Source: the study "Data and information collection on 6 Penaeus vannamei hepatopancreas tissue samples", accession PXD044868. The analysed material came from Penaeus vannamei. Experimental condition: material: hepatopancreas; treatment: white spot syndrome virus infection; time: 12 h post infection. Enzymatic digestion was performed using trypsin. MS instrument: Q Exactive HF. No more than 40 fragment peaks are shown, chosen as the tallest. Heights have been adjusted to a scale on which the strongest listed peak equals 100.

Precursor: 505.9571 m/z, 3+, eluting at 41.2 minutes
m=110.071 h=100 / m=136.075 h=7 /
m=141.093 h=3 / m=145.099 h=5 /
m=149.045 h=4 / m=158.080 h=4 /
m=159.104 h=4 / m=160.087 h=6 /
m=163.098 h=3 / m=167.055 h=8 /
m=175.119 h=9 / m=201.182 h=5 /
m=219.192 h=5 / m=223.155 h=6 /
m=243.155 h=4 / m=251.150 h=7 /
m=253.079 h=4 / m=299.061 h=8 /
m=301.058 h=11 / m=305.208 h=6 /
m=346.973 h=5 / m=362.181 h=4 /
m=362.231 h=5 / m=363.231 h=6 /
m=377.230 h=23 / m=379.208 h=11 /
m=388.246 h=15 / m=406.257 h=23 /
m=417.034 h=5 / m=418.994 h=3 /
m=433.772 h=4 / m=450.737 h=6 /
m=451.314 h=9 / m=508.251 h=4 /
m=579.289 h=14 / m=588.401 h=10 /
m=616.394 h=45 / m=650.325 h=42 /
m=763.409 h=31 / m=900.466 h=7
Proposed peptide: (+304.21)-TPLHLAAEFGR (99%)
Formula: C62[13C]7H110N19[15N]O18
Theoretical neutral mass: 1514.8512 Da
Explained intensity: 72%
Protein's organism: Penaeus vannamei
Order taken from the database: P2-L3, F9-G10
Fragment ions:
175.12 y1
379.21 y3
508.25 y4
579.29 y5
650.33 y6
763.41 y7
900.47 y8
450.74 y8(2+)
406.26 b1
616.39 b3
377.23 b4(2+)
433.77 b5(2+)
362.18 y3-NH3
588.40 a3
223.16 int. LH-CO
251.15 int. LH
110.07 imm. H